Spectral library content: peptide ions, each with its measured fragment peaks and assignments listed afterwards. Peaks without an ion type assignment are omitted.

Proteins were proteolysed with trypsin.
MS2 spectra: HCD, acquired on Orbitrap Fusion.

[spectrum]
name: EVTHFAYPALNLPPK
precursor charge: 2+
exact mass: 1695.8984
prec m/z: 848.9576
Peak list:
120.081/7 = F immonium
129.102/9 = y1-H2O
136.075/8 = Y immonium
147.113/9 = y1
201.123/7 = a2
228.134/7 = internal-LN
229.117/6 = b2
239.114/8 = internal-TH
244.165/17 = y2
323.208/7 = y3-H2O
341.218/100 = y3
396.224/12 = internal-PALN
439.231/5 = a4
449.214/9 = b4-H2O
454.304/7 = y4
467.224/12 = b4
509.311/14 = internal-PALNL
586.299/6 = a5
596.278/4 = b5-H2O
606.361/5 = internal-PALNLP
614.292/13 = b5
667.318/6 = b6-H2O
684.380/6 = y12 2+
685.329/15 = b6
830.379/7 = b7-H2O
839.943/6 = parent-H2O 2+
840.448/9 = parent-NH3 2+
1012.584/10 = y9
1016.483/6 = b9
1083.621/16 = y10
1230.690/12 = y11
1243.608/7 = b11
1356.692/8 = b12
Conf.: very strong

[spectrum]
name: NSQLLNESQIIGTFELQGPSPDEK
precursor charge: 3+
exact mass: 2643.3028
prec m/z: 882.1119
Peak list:
202.082/8 = b2
216.099/11 = internal-SQ
242.150/8 = internal-QL
258.145/9 = y2-H2O
276.156/17 = y2
277.118/16 = internal-FE
330.140/24 = b3
443.221/28 = b4
488.236/49 = y4
556.308/13 = b5
575.271/9 = y5
672.317/40 = y6
729.339/100 = y7
782.372/13 = b7-NH3
799.403/14 = b7
840.371/33 = y8-NH3
857.400/16 = y8
970.483/30 = y9
1014.484/17 = b9
1099.528/25 = y10
1110.546/15 = b10-NH3
1127.565/21 = b10
1246.585/16 = y11
1347.642/10 = y12
1386.658/17 = y13-H2O
1387.638/16 = y13-NH3
1404.657/41 = y13
1499.721/10 = y14-H2O
1517.758/15 = y14
Conf.: very strong

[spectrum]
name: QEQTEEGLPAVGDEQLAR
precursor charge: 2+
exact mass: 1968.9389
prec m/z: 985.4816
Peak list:
175.119/8 = y1
230.113/5 = a2
240.098/6 = b2-H2O
258.108/6 = b2
316.114/4 = internal-EEG
368.157/4 = b3-H2O
369.140/7 = b3-NH3
386.167/5 = b3
470.189/7 = b4-NH3
598.242/3 = b5-H2O
599.229/4 = b5-NH3
616.347/9 = y5
784.304/4 = b7-H2O
785.290/5 = b7-NH3
788.388/19 = y7
887.453/8 = y8
897.395/6 = b8-H2O
898.387/4 = b8-NH3
915.397/3 = b8
921.447/4 = y17 2+
958.492/5 = y9
976.476/11 = parent-H2O 2+
976.974/17 = parent-NH3 2+
1038.515/3 = y10-NH3
1055.547/100 = y10
1168.634/6 = y11
1225.656/20 = y12
1354.702/13 = y13
1483.734/7 = y14
1584.791/9 = y15
Conf.: very strong

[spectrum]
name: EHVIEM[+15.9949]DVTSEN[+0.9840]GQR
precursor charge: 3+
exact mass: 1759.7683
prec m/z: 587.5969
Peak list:
171.077/6 = internal-TS-H2O
175.120/19 = y1
189.088/7 = internal-TS
201.124/6 = internal-VT
249.100/13 = b2-H2O
263.071/6 = internal-M[+15.9949]D
267.110/20 = b2
348.168/9 = b3-H2O
360.201/34 = y3
366.179/23 = b3
435.689/5 = b7 2+
461.253/5 = b4-H2O
475.228/35 = y4
479.264/12 = b4
590.297/5 = b5-H2O
604.271/26 = y5
608.307/16 = b5
691.303/45 = y6
755.344/9 = b6
774.341/6 = y7-H2O
792.352/100 = y7
806.370/6 = b7-CH4SO
852.358/14 = b7-H2O
870.370/44 = b7
969.439/7 = b8
Conf.: very strong

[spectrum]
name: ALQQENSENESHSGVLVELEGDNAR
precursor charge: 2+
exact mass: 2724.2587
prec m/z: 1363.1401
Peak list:
360.199/47 = y3
532.247/41 = y5
661.289/25 = y6
774.372/39 = y7
903.414/60 = y8
1002.482/34 = y9
1078.497/9 = y20 2+
1115.567/53 = y10
1143.498/17 = b10
1198.540/10 = y22-NH3 2+
1214.647/8 = y11
1262.570/13 = y23-NH3 2+
1271.650/43 = y12
1349.566/8 = b12-H2O
1350.571/9 = b12-NH3
1354.130/33 = parent-H2O 2+
1354.624/100 = parent-NH3 2+
1358.690/59 = y13
1367.580/20 = b12
1454.616/18 = b13
1495.754/28 = y14
1511.637/9 = b14
1582.772/41 = y15
1610.704/29 = b15
1711.826/12 = y16
1723.787/21 = b16
1822.869/26 = b17
1825.871/21 = y17
1951.909/18 = b18
1954.924/9 = y18
2041.951/13 = y19
2064.973/7 = b19
2155.995/10 = y20
2194.036/13 = b20
2366.084/10 = b22
2367.077/18 = b22 isotope
Conf.: very strong

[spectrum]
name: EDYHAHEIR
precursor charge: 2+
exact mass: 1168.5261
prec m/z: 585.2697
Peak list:
84.045/24 = E-H2O immonium
86.097/47 = L/I immonium
102.056/18 = a1
110.071/100 = H immonium
136.075/29 = Y immonium
175.119/58 = y1
288.202/34 = y2
381.703/26 = y6 2+
463.235/28 = y7 2+
554.305/36 = y4
576.270/62 = parent-H2O 2+
625.341/66 = y5
Conf.: very strong